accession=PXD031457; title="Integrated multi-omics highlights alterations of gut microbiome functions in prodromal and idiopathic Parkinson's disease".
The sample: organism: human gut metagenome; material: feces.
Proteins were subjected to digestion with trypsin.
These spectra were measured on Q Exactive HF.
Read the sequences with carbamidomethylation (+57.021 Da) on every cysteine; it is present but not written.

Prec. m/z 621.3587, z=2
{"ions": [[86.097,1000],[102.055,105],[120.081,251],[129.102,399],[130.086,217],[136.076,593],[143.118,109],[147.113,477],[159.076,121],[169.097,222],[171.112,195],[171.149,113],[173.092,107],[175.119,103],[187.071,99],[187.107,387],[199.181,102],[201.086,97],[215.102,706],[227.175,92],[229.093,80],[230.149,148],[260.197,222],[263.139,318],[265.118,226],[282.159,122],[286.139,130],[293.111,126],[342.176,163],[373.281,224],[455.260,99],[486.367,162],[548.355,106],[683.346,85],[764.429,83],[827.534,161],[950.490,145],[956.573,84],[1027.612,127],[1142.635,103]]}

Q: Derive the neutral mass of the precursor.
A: 1240.703 Da. Working: subtract the proton mass 1.00728 from the m/z, then multiply by 2.

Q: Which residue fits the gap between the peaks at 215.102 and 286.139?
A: The match is alanine (A): gap 71.037, residue mass 71.037.

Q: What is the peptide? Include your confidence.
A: VDAEQNLILVK (very high)

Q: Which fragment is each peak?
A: 147.11 y1, 827.53 y7, 956.57 y8, 1027.61 y9, 1142.64 y10, 215.10 b2, 286.14 b3, 129.10 y1-18, 130.09 y1-17, 187.11 a2, 159.08 int(DA-28), 173.09 int(AE-28), 187.07 int(DA), 199.18 int(LI-28), 201.09 int(AE), 227.18 int(LI), 86.10 immonium L/I, 102.06 immonium E

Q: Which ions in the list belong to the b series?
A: b2 and b3.

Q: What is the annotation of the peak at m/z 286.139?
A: m/z 286.139 = b3; the first 3 residues (VDA), charge 1+.